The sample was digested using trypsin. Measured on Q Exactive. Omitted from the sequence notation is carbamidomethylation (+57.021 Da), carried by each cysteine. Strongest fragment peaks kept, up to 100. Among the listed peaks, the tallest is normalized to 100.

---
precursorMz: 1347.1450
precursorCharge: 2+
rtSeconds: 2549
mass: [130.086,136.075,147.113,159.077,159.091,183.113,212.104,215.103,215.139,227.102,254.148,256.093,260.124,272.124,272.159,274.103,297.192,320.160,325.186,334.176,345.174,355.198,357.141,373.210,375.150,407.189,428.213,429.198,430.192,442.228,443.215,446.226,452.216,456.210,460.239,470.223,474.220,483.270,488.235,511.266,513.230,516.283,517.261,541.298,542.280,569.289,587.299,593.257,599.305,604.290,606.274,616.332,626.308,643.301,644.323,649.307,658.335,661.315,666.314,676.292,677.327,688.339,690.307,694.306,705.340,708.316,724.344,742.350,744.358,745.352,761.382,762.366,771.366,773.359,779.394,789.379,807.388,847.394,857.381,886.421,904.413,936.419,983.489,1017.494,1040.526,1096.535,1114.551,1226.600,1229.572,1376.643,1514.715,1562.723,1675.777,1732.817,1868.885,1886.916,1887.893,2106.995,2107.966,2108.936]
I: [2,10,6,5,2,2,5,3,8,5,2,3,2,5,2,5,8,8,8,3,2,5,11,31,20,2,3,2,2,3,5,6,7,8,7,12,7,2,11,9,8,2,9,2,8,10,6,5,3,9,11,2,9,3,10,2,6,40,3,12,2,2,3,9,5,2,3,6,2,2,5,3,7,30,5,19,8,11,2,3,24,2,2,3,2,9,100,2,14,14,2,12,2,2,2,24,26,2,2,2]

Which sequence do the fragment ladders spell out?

Precursor (2+) at m/z 1347.1450: neutral mass 2692.275 Da.

y series from the C-terminal end, starting value H2O + H+ (19.018):
y1 147.113: +128.095 = K
y ion 460.239: +313.126 = a gap, left open
y ion 517.261: +57.022 = G
y ion 604.290: +87.029 = S
y ion 661.315: +57.025 = G
y ion 847.394: +186.079 = W
y ion 904.413: +57.019 = G
y ion 1017.494: +113.081 = L/I
y ion 1114.551: +97.057 = P
y ion 1229.572: +115.021 = D
y ion 1376.643: +147.071 = F
y ion 1562.723: +186.080 = W
y ion 1732.817: +170.094 = a gap consistent with A + V, or G + L/I
y ion 2106.995: +374.178 = a gap, left open
How far from the last y ion to MH+? 586.29 = a gap, left open

b series, N-terminal residue first, counted from a proton (1.007):
b2 215.139: +214.132 = a gap consistent with L/I + T
b3 272.159: +57.020 = G
b4 373.210: +101.051 = T
b5 488.235: +115.025 = D
b6 587.299: +99.064 = V
b7 644.323: +57.024 = G
b8 807.388: +163.065 = Y

The complement of y 1732.817 lies 154.09 from b 807.388: a gap consistent with G + P

Combined: [gap 214.132]GTDVGY[gap 154.09][gap 170.094]WFDPLGWGSG[gap 313.126]K. These steps give only the mass of each gap. I and L are not distinguished.

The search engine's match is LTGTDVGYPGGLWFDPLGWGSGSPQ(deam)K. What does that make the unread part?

LT weighs 214.132, for the gap of 214.132.
PG weighs 154.074, for the gap of 154.09.
GL weighs 170.106, for the gap of 170.094.
SPQ(deam) weighs 313.127, for the gap of 313.126.
The peptide's calculated mass is 2692.281 Da.

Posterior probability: 95%
Annotated peaks: y1-17 = 130.09, Imm-Y = 136.08, y1 = 147.11, internal-TG = 159.08, Imm-W = 159.09, internal-PGG = 212.10, internal-DV = 215.10, b2 = 215.14, internal-PQ(deam) = 227.10, b3-18 = 254.15, internal-GTD-18 = 256.09, internal-TGT = 260.12, internal-DVG = 272.12, b3 = 272.16, internal-GTD = 274.10, internal-VGY = 320.16, internal-PGGL = 325.19, b4-18 = 355.20, b4 = 373.21, internal-TGTD = 375.15, y4-18 = 442.23, y4-17 = 443.22, y4 = 460.24, b5-18 = 470.22, b5 = 488.24, internal-PGGLW = 511.27, y5 = 517.26, b6-18 = 569.29, b6 = 587.30, y6 = 604.29, a7 = 616.33, b7-18 = 626.31, y7-18 = 643.30, b7 = 644.32, internal-PGGLWF = 658.34, y7 = 661.32, y14-17^2+ = 773.36, a8 = 779.39, b8-18 = 789.38, b8 = 807.39, y8 = 847.39, b9-18 = 886.42, y9 = 904.41, y10 = 1017.49, y11-18 = 1096.54, y11 = 1114.55, y12 = 1229.57, y13 = 1376.64, y14 = 1562.72, y16 = 1732.82, y18-18 = 1868.89, y18 = 1886.92, y20 = 2107.00